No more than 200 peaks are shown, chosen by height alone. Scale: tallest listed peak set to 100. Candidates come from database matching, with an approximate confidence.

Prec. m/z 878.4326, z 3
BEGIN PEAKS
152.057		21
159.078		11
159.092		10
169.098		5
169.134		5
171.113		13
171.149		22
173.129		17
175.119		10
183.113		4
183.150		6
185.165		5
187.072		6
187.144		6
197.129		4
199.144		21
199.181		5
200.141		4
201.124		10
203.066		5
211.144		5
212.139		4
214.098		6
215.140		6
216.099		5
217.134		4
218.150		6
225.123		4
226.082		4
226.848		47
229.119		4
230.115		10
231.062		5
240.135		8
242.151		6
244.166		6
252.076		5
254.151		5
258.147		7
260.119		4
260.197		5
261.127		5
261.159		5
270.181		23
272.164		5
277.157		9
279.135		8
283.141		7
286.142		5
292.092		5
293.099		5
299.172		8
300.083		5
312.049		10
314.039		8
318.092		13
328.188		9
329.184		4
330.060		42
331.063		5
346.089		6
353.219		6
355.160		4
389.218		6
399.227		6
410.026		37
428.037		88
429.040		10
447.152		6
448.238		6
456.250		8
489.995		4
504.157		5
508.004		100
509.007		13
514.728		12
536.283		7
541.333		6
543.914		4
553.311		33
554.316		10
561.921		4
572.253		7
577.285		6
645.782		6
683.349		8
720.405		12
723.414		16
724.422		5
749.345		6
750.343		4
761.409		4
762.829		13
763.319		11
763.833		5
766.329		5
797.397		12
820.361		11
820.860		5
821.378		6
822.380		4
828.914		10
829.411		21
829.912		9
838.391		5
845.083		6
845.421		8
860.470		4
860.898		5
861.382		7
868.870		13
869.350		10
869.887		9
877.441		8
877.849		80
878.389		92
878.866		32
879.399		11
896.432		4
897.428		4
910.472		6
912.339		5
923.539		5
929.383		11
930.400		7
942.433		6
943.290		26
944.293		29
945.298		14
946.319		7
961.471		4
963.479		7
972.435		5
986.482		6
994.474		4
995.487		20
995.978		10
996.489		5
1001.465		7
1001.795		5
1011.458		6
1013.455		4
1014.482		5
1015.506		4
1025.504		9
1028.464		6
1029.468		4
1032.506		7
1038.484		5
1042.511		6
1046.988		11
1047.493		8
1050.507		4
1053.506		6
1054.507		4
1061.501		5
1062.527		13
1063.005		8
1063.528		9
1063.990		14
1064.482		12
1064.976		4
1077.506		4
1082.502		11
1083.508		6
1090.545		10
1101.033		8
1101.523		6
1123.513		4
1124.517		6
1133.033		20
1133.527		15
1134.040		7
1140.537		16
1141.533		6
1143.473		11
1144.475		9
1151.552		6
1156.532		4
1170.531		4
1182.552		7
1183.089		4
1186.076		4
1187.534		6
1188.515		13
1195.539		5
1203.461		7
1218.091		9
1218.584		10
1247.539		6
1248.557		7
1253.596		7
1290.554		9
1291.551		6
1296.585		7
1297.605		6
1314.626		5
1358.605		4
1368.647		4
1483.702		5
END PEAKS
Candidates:
1) VVAVTACPTGVAHTFM[+15.9949]AAEAIETEAK | 0.90
Elemental formula: C114H185N29O38S2
Intensity explained: 14%
Backbone bonds with an ion: 13 of 25
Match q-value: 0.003
Protein match: PTS system fructose-specific EIIB'BC component (fruA, P20966)
Neutral mass: 2632.276 Da
Residues the ladder does not order: P8-T9, G10-M16, A18-E19, A20-I21, T23-E24, A25-K26
Peak annotations:
y2 +AK	218.150
y4 +TE	448.238
y5 +E	577.285
y7 +AI	761.409
y9 +AE	961.471
y10 +A	1032.506
y17^2+	896.432
y19^2+ +PT	995.487
y20^2+ +C	1046.988
y21^2+ +A	1082.502
y22^2+ +T	1133.033
y23^2+ +V	1182.552
y24^2+ +A	1218.091
b2 +VV	199.144
b3 +A	270.181
b6 +VTA	541.333
y2-H2O	200.141
y2-NH3	201.124
y3-H2O	329.184
y10-NH3	1015.506
y19-H2O^2+	986.482
y20-NH3^2+	1038.484
y21-CH4SO^2+	1050.507
y22-CH4SO^2+	1101.033
y22-NH3^2+	1124.517
y24-CH4SO^2+	1186.076
b20-H2O^2+	963.479
a2	171.149
y20^2+ isotope	1047.493
y22^2+ isotope	1133.527
y24^2+ isotope	1218.584

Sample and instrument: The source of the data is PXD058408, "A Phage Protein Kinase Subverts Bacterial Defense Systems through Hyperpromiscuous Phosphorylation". Origin (species): Escherichia coli. Conditions of this sample: material: cells. Digestion protease: trypsin. Ion dissociation was performed by HCD.